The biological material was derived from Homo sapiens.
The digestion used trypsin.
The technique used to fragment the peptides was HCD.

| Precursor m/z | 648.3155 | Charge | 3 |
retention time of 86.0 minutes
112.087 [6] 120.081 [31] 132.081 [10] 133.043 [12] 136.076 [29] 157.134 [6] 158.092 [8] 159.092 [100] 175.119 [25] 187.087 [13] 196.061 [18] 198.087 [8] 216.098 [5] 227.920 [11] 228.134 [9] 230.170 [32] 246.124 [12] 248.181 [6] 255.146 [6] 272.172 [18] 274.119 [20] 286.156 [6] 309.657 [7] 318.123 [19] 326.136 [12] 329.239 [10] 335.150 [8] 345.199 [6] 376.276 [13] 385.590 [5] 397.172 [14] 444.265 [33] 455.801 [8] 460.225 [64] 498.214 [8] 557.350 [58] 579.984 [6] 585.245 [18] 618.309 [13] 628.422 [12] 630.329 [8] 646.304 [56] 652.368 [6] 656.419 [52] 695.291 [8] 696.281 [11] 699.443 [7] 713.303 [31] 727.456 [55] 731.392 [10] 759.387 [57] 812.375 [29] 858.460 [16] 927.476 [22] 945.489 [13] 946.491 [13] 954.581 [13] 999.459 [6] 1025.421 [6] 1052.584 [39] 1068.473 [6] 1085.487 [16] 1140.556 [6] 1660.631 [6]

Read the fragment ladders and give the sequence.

Precursor (3+) at m/z 648.3155: neutral mass 1941.925 Da.

The y series goes from the C-terminus, and its starting value is water plus a proton (19.018):
y1 175.119: +156.101 = R
y2 335.150: +160.031 = C(+57.02)
y3 498.214: +163.064 = Y
y4 585.245: +87.031 = S
y5 713.303: +128.058 = Q
y6 812.375: +99.072 = V
y8 1085.487: +273.112 = maybe C(+57.02) + L/I, or S + W; order not shown
Mass difference, last y ion to MH+: 857.44 = an unresolved gap

b series, N-terminal end first, starting from the mass of a proton (1.007):
b1 345.199: +344.192 = D with the terminal +229.16
b2 460.225: +115.026 = D
b3 646.304: +186.079 = W
b4 759.387: +113.083 = L/I
b5 858.460: +99.073 = V
b6 945.489: +87.029 = S

The complement of y 812.375 lies 186.08 from b 945.489: W

The sequence assigned to this spectrum is (tmt)-DDWLVSWVQSYC(cam)R, and its computed mass is 1941.925 Da. The masses do not tell L from I, so that choice is not read from the ladders.

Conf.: 0.99
Peak identities: 175.119 [y1], 335.150 [y2], 498.214 [y3], 585.245 [y4], 713.303 [y5], 812.375 [y6], 1085.487 [y8], 345.199 [b1], 460.225 [b2], 646.304 [b3], 759.387 [b4], 858.460 [b5], 945.489 [b6], 158.092 [y1-NH3], 318.123 [y2-NH3], 695.291 [y5-H2O], 696.281 [y5-NH3], 927.476 [b6-H2O], 618.309 [a3], 731.392 [a4], 198.087 [int. QS-H2O], 216.098 [int. QS], 228.134 [int. VQ], 246.124 [int. SW-CO], 274.119 [int. SW], 286.156 [int. WV], 112.087 [imm. R-NH3], 133.043 [imm. C(cam)], 136.076 [imm. Y], 159.092 [imm. W], 230.170 [whole tag], 946.491 [b6 iso1]